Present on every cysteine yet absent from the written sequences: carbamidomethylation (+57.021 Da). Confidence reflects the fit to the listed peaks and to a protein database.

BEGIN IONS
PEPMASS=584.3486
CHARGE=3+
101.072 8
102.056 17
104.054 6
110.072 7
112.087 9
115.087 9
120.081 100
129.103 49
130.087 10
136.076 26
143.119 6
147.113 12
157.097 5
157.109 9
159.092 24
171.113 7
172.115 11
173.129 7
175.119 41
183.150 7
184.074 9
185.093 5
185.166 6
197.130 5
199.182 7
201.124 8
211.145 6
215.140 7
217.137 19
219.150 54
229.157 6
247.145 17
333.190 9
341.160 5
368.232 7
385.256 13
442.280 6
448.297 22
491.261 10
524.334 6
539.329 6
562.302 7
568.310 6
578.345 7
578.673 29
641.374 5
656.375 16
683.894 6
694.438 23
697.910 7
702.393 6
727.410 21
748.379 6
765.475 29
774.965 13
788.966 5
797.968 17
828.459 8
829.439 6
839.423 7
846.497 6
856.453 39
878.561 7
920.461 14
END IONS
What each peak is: 175.119: y1 +R, 385.256: y3 +PL, 448.297: y8²⁺, 641.374: y12²⁺, 697.910: y13²⁺ +L, 797.968: y15²⁺ +SI, 656.375: b6, 727.410: b7 +A, 856.453: b8 +E, 683.894: b13²⁺, 788.966: b15²⁺ +PL, 157.109: y1-H2O, 368.232: y3-NH3, 524.334: y4-NH3, 694.438: y6-NH3, 765.475: y7-NH3, 878.561: y8-NH3, 539.329: y10-H2O²⁺, 568.310: b5-NH3, 839.423: b8-NH3, 828.459: a8, 578.345: prec-H2O³⁺, 578.673: prec-NH3³⁺, 102.056: imm(E), 112.087: imm(R-NH3)
ID: RSILDAAEIAGLRPLR (very high, 99%)
Mods: none | Elemental formula: C76H135N25O22 | Monoisotopic mass: 1750.0214 Da | Share of listed intensity explained: 41% | Backbone bonds with an ion: 8 of 15 | From protein: Heat shock protein hsp88 (hsp88, O74225) | Residues: 153-168 | Order not shown by the fragments: S2-I3, D5-A6, I9-R13, P14-L15

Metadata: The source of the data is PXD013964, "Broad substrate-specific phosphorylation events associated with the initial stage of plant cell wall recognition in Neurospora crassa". This one is from Neurospora crassa. Sample conditions: strain: FGSC 2489; genotype: wild type; medium: Vogel's salts, pre-grown on 2% sucrose; treatment: D-galacturonic acid + L-rhamnose; dose: 1 mM each; time: 2 minute. Cleavage enzyme: trypsin. The experiment used Q Exactive as its mass spectrometer.